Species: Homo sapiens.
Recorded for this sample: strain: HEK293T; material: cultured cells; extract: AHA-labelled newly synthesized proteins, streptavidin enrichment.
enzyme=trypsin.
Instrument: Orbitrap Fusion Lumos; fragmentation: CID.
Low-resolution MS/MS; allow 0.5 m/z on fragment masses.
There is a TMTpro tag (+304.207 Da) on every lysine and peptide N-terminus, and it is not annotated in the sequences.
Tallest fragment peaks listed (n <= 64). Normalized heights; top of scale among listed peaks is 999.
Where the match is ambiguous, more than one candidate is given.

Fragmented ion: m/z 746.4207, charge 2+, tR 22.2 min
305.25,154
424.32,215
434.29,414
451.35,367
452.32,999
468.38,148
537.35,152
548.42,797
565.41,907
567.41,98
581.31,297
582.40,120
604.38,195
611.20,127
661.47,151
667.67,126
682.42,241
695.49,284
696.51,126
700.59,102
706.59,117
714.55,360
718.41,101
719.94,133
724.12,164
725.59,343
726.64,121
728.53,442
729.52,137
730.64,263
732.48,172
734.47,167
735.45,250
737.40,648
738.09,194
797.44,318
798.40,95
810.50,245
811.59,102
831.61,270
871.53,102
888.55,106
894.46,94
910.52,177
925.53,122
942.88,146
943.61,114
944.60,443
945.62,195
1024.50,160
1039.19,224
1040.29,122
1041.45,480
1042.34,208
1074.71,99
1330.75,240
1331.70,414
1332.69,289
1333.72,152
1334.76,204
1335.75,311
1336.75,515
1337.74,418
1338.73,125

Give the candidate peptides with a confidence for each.
YVDDIMK (confidence 0.99)

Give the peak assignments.
434.29	y1-NH3
451.35	y1
468.38	b1
565.41	y2-NH3
567.41	b2
582.40	y2
682.42	b3
695.49	y3
696.51	y3 iso1
737.40	p-H2O(2+)
797.44	b4
798.40	b4 iso1
810.50	y4
811.59	y4 iso1
910.52	b5
925.53	y5
1024.50	y6
1041.45	b6
1042.34	b6 iso1

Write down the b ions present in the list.
b1, b2, b3, b4, b5 and b6.

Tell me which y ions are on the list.
y1, y2, y3, y4, y5 and y6.

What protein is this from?
ELMO domain-containing protein 2 (ELMOD2, Q8IZ81), residues 73 to 79.

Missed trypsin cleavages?
There are none.